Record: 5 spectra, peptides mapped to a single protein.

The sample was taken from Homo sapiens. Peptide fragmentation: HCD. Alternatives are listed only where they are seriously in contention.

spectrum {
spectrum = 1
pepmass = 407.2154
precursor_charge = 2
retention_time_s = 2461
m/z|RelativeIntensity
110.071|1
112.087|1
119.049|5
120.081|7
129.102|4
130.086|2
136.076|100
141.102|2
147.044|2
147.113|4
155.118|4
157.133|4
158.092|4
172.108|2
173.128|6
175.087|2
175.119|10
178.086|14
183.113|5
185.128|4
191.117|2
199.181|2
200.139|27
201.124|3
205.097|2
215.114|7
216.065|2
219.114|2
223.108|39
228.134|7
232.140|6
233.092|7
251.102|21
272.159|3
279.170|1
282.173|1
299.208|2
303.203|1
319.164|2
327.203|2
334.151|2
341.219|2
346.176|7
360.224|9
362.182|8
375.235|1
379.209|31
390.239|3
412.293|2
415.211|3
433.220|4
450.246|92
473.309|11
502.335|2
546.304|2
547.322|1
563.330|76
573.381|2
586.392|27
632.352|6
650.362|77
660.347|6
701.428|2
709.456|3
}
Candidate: YSIAFGR
P(correct): 0.99
Fragment assignments:
m/z 175.119: y1
m/z 232.140: y2
m/z 379.209: y3
m/z 450.246: y4
m/z 563.330: y5
m/z 650.362: y6
m/z 251.102: b2
m/z 158.092: y1-NH3
m/z 215.114: y2-NH3
m/z 362.182: y3-NH3
m/z 433.220: y4-NH3
m/z 546.304: y5-NH3
m/z 632.352: y6-H2O
m/z 233.092: b2-H2O
m/z 346.176: b3-H2O
m/z 223.108: a2
m/z 157.133: internal IA-CO
m/z 173.128: internal SI-CO
m/z 183.113: internal SI-H2O
m/z 185.128: internal IA
m/z 191.117: internal AF-CO
m/z 201.124: internal SI
m/z 205.097: internal FG
m/z 219.114: internal AF
m/z 272.159: internal SIA
m/z 112.087: imm. R-NH3
m/z 120.081: imm. F
m/z 136.076: imm. Y

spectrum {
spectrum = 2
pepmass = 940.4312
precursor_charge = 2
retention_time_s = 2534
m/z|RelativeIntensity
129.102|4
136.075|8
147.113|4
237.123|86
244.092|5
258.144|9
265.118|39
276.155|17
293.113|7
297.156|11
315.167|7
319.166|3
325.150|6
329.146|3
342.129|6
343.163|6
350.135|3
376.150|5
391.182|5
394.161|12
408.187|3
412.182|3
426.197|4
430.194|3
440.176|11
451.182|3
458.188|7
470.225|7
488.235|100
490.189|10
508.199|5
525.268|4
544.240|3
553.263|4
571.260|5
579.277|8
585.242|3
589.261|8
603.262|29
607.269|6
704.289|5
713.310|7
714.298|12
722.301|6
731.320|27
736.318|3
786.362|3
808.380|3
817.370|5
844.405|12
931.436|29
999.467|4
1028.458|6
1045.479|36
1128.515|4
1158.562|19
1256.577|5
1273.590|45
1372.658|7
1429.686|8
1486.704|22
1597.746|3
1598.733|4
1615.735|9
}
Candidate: TYEGGVDLNSIQDPDEK
P(correct): 0.99
Fragment assignments:
m/z 147.113: y1
m/z 276.155: y2
m/z 391.182: y3
m/z 488.235: y4
m/z 603.262: y5
m/z 731.320: y6
m/z 844.405: y7
m/z 931.436: y8
m/z 1045.479: y9
m/z 1158.562: y10
m/z 1273.590: y11
m/z 1372.658: y12
m/z 1429.686: y13
m/z 1486.704: y14
m/z 1615.735: y15
m/z 808.380: y15++
m/z 265.118: b2
m/z 394.161: b3
m/z 451.182: b4
m/z 508.199: b5
m/z 607.269: b6
m/z 722.301: b7
m/z 129.102: y1-H2O
m/z 258.144: y2-H2O
m/z 470.225: y4-H2O
m/z 713.310: y6-H2O
m/z 714.298: y6-NH3
m/z 1028.458: y9-NH3
m/z 1597.746: y15-H2O
m/z 376.150: b3-H2O
m/z 490.189: b5-H2O
m/z 589.261: b6-H2O
m/z 704.289: b7-H2O
m/z 817.370: b8-H2O
m/z 237.123: a2
m/z 579.277: a6
m/z 244.092: internal QD
m/z 293.113: internal YE
m/z 297.156: internal LNS-H2O
m/z 315.167: internal LNS
m/z 329.146: internal GGVD
m/z 342.129: internal PDE
m/z 343.163: internal DLN
m/z 350.135: internal YEG
m/z 430.194: internal DLNS
m/z 136.075: imm. Y

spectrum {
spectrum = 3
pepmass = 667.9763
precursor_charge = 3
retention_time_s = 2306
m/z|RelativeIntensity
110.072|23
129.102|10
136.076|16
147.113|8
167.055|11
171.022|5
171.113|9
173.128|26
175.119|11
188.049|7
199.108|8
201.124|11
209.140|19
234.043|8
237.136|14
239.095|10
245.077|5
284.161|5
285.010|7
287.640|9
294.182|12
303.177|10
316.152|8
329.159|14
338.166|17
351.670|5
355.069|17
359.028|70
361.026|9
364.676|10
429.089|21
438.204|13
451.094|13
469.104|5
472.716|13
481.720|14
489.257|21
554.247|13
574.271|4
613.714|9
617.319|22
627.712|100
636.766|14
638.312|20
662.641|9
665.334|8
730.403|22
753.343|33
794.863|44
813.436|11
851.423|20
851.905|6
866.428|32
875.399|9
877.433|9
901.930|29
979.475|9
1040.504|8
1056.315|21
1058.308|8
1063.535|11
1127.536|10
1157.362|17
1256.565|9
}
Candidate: HVAEHTAESYM[Oxidation]LQWQR
P(correct): 0.99
Fragment assignments:
m/z 175.119: y1
m/z 303.177: y2
m/z 489.257: y3
m/z 617.319: y4
m/z 730.403: y5
m/z 877.433: y6
m/z 1040.504: y7
m/z 1127.536: y8
m/z 1256.565: y9
m/z 237.136: b2
m/z 574.271: b5
m/z 287.640: b5++
m/z 338.166: b6++
m/z 875.399: b8
m/z 438.204: b8++
m/z 481.720: b9++
m/z 636.766: b11++
m/z 813.436: y6-CH4SO
m/z 1063.535: y8-CH4SO
m/z 329.159: b6-H2O++
m/z 364.676: b7-H2O++
m/z 472.716: b9-H2O++
m/z 554.247: b10-H2O++
m/z 209.140: a2
m/z 110.072: imm. H
m/z 136.076: imm. Y

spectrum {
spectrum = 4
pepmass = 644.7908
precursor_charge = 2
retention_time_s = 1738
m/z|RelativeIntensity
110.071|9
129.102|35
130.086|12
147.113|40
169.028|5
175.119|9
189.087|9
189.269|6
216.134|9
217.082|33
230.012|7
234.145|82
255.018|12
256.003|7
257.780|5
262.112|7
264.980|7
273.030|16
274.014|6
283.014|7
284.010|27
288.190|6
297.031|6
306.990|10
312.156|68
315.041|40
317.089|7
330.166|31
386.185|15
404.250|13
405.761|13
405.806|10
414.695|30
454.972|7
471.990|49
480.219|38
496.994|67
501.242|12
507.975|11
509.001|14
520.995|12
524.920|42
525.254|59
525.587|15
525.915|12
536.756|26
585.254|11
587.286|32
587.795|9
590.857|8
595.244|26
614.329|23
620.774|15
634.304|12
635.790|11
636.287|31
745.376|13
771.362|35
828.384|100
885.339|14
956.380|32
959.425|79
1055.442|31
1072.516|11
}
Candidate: DTLMGHDDAVSK
P(correct): 0.90
Fragment assignments:
m/z 147.113: y1
m/z 234.145: y2
m/z 404.250: y4
m/z 634.304: y6
m/z 771.362: y7
m/z 386.185: y7++
m/z 828.384: y8
m/z 414.695: y8++
m/z 959.425: y9
m/z 480.219: y9++
m/z 1072.516: y10
m/z 536.756: y10++
m/z 587.286: y11++
m/z 217.082: b2
m/z 330.166: b3
m/z 885.339: b8
m/z 956.380: b9
m/z 1055.442: b10
m/z 129.102: y1-H2O
m/z 130.086: y1-NH3
m/z 216.134: y2-H2O
m/z 312.156: b3-H2O
m/z 189.087: a2
m/z 635.790: precursor-H2O++
m/z 636.287: precursor-NH3++
m/z 110.071: imm. H

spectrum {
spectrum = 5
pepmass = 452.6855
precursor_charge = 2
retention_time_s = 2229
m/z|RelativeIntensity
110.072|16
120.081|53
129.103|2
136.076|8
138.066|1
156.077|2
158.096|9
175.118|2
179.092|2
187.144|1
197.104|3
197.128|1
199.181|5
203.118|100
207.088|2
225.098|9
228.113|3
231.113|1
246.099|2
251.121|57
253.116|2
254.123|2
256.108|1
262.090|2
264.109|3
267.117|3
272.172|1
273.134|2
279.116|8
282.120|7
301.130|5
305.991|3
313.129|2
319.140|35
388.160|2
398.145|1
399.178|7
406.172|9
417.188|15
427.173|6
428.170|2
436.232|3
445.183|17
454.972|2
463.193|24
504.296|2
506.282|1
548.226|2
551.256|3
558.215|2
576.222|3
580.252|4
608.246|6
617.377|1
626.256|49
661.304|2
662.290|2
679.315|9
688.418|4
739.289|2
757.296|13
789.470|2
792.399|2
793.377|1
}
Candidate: FMYGSHY
P(correct): 0.99
Fragment assignments:
m/z 319.140: y2
m/z 406.172: y3
m/z 463.193: y4
m/z 626.256: y5
m/z 757.296: y6
m/z 279.116: b2
m/z 301.130: y2-H2O
m/z 388.160: y3-H2O
m/z 445.183: y4-H2O
m/z 608.246: y5-H2O
m/z 739.289: y6-H2O
m/z 251.121: a2
m/z 197.104: internal SH-CO
m/z 207.088: internal SH-H2O
m/z 225.098: internal SH
m/z 264.109: internal GSH-H2O
m/z 282.120: internal GSH
m/z 110.072: imm. H
m/z 120.081: imm. F
m/z 136.076: imm. Y

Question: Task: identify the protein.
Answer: Protein FAN (NSMAF, Q92636).

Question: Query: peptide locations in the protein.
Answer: HVAEHTAESYMLQWQR (292-307), FMYGSHY (386-392), TYEGGVDLNSIQDPDEK (534-550), YSIAFGR (699-705), DTLMGHDDAVSK (708-719).

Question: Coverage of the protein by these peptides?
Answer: Coverage: 59 of 917 residues, 6%.